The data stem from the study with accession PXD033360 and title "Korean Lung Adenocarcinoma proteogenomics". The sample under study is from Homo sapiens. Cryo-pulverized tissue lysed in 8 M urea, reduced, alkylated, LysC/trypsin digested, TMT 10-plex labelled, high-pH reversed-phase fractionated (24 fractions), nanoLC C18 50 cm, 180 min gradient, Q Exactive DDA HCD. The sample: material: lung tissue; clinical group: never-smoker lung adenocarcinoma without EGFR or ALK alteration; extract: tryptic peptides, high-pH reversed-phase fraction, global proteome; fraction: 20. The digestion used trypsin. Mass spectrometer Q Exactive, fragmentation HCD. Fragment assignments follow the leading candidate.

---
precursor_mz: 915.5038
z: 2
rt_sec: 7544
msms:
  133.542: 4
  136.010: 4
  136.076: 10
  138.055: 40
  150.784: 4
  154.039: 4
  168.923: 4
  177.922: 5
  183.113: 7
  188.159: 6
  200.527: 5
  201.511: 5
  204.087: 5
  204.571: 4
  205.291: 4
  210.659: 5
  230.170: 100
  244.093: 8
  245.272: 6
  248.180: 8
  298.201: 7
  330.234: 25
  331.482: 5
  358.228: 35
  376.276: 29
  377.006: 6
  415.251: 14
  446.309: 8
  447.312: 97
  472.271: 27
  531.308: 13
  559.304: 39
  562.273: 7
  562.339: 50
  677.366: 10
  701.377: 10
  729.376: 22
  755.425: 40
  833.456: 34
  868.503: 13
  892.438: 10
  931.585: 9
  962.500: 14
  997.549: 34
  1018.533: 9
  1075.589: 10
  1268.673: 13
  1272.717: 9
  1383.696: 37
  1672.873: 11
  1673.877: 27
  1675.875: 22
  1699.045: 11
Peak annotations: 376.276 -> y1 +K[+229.1629]; 447.312 -> y2 +A; 562.339 -> y3 +D; 677.366 -> y4 +D; 833.456 -> y6 +GV; 962.500 -> y7 +E; 1075.589 -> y8 +I; 358.228 -> b1 +[+229.1629]-Q; 415.251 -> b2 +G; 472.271 -> b3 +G; 559.304 -> b4 +S; 755.425 -> b6 +PV; 868.503 -> b7 +I; 997.549 -> b8 +E; 1268.673 -> b11 +GVD; 1383.696 -> b12 +D; 330.234 -> a1; 531.308 -> a4; 230.170 -> tag ion
Candidate peptides:
* [+229.1629]-QGGSPVIEGVDDAK[+229.1629] (99%)
Chemical formula: C73[13C]8H134N18[15N]2O27
Backbone bonds with an ion: 11 of 13
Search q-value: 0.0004
Protein match: Unconventional myosin-Va (MYO5A, Q9Y4I1)
Taxon: Homo sapiens
Precursor neutral mass: 1828.993 Da